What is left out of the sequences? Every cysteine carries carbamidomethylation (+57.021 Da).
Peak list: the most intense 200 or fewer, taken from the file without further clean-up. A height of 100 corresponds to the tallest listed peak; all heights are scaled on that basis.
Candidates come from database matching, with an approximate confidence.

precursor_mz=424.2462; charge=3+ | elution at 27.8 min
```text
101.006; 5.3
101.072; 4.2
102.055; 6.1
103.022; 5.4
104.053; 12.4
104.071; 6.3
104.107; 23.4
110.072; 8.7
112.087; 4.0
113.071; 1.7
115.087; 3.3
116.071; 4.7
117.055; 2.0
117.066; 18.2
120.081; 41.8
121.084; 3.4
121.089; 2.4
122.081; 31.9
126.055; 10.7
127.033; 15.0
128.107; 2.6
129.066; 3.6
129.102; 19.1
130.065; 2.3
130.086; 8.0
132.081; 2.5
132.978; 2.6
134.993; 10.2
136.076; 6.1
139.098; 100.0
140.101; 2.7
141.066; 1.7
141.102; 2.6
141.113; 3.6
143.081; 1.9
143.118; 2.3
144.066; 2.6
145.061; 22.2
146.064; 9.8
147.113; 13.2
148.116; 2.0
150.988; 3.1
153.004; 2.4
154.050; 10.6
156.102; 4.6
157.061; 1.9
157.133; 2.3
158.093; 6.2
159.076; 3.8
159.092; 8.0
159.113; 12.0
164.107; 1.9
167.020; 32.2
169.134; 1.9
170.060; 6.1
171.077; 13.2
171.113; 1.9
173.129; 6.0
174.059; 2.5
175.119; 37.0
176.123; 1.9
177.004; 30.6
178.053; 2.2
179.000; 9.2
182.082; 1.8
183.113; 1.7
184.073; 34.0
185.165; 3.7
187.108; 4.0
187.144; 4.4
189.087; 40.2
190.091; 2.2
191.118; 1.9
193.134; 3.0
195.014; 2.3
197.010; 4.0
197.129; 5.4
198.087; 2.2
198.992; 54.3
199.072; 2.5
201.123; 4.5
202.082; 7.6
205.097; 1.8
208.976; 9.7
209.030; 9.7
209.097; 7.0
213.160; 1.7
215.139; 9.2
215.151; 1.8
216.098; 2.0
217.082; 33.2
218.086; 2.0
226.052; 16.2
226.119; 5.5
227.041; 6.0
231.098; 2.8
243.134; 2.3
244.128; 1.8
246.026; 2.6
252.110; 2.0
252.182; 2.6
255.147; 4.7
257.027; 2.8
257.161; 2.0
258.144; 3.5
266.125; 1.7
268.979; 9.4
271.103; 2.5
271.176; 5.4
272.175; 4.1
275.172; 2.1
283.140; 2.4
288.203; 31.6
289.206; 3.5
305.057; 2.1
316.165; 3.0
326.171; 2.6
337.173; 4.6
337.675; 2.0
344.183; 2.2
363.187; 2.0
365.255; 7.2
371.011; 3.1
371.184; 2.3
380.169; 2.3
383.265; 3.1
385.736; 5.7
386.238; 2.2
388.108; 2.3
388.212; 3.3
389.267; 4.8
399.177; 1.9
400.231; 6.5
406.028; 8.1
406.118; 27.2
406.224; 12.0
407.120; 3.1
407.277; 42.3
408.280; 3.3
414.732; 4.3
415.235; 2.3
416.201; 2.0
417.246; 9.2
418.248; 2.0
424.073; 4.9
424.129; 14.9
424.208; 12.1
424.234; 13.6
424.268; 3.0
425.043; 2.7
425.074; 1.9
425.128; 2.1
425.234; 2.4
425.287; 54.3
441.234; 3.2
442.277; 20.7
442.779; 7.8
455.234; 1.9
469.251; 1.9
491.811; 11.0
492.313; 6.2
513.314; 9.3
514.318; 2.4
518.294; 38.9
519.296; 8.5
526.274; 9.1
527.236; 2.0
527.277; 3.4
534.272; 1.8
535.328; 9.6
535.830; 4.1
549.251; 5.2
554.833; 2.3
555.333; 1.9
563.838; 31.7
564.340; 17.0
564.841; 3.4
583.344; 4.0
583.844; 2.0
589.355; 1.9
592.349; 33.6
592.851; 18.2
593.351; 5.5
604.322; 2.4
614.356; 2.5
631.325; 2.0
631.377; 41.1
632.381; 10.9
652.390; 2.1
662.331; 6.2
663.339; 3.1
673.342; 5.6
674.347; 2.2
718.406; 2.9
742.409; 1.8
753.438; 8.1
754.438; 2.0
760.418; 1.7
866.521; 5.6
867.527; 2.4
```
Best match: SGGSVLTRPLQR [0.95]
PTMs: none
Molecular formula: C53H95N19O17
Explained intensity: 22%
Cleavages seen: 8 of 11
Source protein: FAD-binding PCMH-type domain-containing protein (BOX15_Mlig019717g3, A0A267ER54)
Location: 513-524
Species: Macrostomum lignano
Order not shown by the fragments: T7-R8, P9-Q11
Interpreted peaks: {"101.072": "immonium Q", "112.087": "immonium R-NH3", "117.066": "a2", "145.061": "b2", "158.093": "y1-NH3", "175.119": "y1", "176.123": "y1 iso1", "184.073": "b3-H2O", "202.082": "b3", "226.119": "int GSV-H2O", "244.128": "int GSV", "257.161": "y4²⁺", "271.103": "b4-H2O", "385.736": "y6²⁺", "386.238": "y6²⁺ iso1", "442.277": "y7²⁺", "442.779": "y7²⁺ iso1", "491.811": "y8²⁺", "492.313": "y8²⁺ iso1", "513.314": "y4", "514.318": "y4 iso1", "535.328": "y9²⁺", "535.830": "y9²⁺ iso1", "554.833": "y10-H2O²⁺", "555.333": "y10-H2O²⁺ iso1", "563.838": "y10²⁺", "564.340": "y10²⁺ iso1", "564.841": "y10²⁺ iso2", "583.344": "y11-H2O²⁺", "583.844": "y11-H2O²⁺ iso1", "592.349": "y11²⁺", "592.851": "y11²⁺ iso1", "593.351": "y11²⁺ iso2", "652.390": "y5-NH3", "753.438": "y6-NH3", "754.438": "y6-NH3 iso1", "866.521": "y7-NH3", "867.527": "y7-NH3 iso1"}

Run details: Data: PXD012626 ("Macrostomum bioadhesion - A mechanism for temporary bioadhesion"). The sample was sourced from Macrostomum lignano. Experimental condition: strain: DV1. Cleavage enzyme: trypsin. Run on Q Exactive, fragmented with HCD.